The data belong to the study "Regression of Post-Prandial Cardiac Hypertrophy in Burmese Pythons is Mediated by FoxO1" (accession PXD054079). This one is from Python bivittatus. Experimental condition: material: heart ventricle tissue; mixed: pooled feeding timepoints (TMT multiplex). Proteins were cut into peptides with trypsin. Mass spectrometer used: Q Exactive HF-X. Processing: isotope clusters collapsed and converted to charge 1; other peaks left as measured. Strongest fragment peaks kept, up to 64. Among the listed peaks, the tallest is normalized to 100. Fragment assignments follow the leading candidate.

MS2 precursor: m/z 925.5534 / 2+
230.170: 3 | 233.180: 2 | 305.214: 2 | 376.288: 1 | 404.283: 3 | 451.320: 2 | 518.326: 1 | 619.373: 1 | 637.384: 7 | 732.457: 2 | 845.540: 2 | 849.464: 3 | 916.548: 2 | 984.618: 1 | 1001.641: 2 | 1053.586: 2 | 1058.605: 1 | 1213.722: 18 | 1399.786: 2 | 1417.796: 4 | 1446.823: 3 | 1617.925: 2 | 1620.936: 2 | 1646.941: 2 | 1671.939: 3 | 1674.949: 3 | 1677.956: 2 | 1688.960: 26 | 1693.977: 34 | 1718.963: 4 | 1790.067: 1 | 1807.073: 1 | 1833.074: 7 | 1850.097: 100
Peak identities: whole tag = 305.21, a1 = 376.29, b1 = 404.28, y1 = 451.32, b2 = 518.33, b3 = 619.37, y3 = 637.38, b4 = 732.46, b5 = 845.54, y5 = 849.46, precursor-H2O²⁺ = 916.55, b6-NH3 = 984.62, b6 = 1001.64, b8 = 1213.72, b10 = 1399.79, y10 = 1446.82, precursor = 1850.10
Interpretation: [+304.2071]-VNTLIRPDGEK[+304.2071] [0.99]
Formula: C69[13C]14H142N18[15N]4O24 | Calculated monoisotopic mass: 1849.0918 Da | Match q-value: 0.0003 | Source protein: Large ribosomal subunit protein uL23 (RPL23A, A0A9F2R4Y4) | Residues: 123-133 | Neutral mass: 1849.092 Da